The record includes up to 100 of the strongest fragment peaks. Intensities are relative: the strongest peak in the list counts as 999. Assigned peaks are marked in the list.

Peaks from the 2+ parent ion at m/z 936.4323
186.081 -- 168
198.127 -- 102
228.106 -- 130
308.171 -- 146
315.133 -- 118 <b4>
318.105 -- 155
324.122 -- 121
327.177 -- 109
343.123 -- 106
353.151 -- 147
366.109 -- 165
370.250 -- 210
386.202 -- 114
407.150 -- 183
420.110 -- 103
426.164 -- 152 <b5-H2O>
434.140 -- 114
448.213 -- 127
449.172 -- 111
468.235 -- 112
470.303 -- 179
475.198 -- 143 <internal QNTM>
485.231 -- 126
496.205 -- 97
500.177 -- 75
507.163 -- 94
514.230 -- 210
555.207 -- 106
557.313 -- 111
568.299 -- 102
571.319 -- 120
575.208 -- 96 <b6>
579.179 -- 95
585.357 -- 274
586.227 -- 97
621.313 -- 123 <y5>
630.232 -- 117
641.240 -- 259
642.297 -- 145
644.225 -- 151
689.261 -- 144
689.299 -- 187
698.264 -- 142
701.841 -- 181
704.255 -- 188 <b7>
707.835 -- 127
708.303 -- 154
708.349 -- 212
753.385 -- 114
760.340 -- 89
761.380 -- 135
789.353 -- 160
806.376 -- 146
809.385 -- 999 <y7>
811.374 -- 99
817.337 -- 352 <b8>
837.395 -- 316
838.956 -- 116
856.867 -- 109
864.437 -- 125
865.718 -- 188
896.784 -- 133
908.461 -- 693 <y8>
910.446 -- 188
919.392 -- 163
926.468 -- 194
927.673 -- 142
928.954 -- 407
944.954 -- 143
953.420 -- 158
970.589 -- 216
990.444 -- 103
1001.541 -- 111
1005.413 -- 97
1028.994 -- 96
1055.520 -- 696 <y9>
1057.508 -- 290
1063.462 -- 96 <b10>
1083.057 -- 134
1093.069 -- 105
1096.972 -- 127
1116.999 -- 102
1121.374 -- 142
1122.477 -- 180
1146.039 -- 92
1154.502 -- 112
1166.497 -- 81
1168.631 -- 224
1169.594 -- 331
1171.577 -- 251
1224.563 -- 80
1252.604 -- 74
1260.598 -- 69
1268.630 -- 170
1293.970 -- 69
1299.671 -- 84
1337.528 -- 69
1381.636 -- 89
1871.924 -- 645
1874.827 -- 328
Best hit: GEAGEMELFVSTQNTMK
ID confidence: 90%
Elemental formula: C78H126N20O29S2
Mass error: +3.2 ppm
Explained intensity: 21%
Bond coverage: 7 of 16
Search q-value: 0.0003
Source protein: Xanthine dehydrogenase/oxidase (Xdh, Q00519)
Position in protein: 758-774
Precursor neutral mass: 1870.850 Da
Order not fixed by the main ion series: G1-G4, E5-M6, S11-T12, Q13-K17

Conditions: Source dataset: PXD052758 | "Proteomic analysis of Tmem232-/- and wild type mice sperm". Sample origin: Mus musculus. Sample conditions: material: sperm from caudal epididymis; time: 8 weeks old; multiplexed genotypes: Tmem232 knockout and wild type. Proteins were cut into peptides with trypsin. The spectra were recorded on timsTOF Pro. These are deconvoluted peaks, so an ion of higher charge, the precursor included, can appear at its 1+ m/z.